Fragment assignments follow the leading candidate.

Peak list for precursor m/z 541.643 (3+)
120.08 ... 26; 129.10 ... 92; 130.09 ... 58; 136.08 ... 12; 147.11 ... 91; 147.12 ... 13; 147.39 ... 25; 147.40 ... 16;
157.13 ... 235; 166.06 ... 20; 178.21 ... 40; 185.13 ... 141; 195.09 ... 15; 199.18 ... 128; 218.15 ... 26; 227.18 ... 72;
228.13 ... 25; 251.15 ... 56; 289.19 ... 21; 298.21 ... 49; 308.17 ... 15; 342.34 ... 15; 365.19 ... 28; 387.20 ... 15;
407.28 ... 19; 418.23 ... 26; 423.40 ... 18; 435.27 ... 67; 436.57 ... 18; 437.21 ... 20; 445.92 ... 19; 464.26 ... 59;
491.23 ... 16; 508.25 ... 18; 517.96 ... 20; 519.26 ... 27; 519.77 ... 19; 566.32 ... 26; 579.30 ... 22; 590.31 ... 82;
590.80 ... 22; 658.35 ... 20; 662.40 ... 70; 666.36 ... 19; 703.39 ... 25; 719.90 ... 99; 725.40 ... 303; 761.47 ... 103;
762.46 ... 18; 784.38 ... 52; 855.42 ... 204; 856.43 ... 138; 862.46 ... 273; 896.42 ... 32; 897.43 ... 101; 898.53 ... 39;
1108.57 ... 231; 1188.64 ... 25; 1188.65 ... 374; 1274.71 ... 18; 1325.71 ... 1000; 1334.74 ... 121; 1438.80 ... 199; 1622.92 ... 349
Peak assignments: 147.11 -> y1 +K; 218.15 -> y2 +A; 289.19 -> y3 +A; 418.23 -> y4 +E; 725.40 -> y7 +GLH; 862.46 -> y8 +H; 566.32 -> y11++ +GLV; 1188.65 -> y12 +G; 1325.71 -> y13 +H; 1438.80 -> y14 +I; 719.90 -> y14++; 517.96 -> y15+++ +L; 185.13 -> b2 +AL; 298.21 -> b3 +I; 435.27 -> b4 +H; 662.40 -> b7 +GGL; 761.47 -> b8 +V; 898.53 -> b9 +H; 1334.74 -> b13; 703.39 -> b14++ +A; 129.10 -> y1-H2O; 130.09 -> y1-NH3; 157.13 -> a2; 407.28 -> a4; 1622.92 -> p; 195.09 -> int HG; 199.18 -> int LI-CO; 227.18 -> int LI; 228.13 -> int GGL; 251.15 -> int IH; 308.17 -> int IHG; 365.19 -> int IHGG; 437.21 -> int GLHE
Interpretation: ALIHGGLVHGLHEAAK
Confidence: 0.99
Next best: none close
Mods: none | Elemental formula: C73H119N23O19 | Explained intensity: 75% | Backbone bonds with an ion: 12 of 15 | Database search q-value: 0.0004 | Neutral mass: 1621.907 Da | Peptide ends: one end was not made by the enzyme | Order taken from the database: G6-L7, G10-H12

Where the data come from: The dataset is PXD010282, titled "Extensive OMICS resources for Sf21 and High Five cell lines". Organisms in this study: Spodoptera frugiperda and Trichoplusia ni. Sample details: strain: High Five; material: cells; extract: tryptic peptides, high pH reversed-phase prefractionated; method: MaxQuant Andromeda peak list, HCD FTMS. Peptides were generated by digestion with trypsin. Note that fragments of known charge are reported as if singly charged.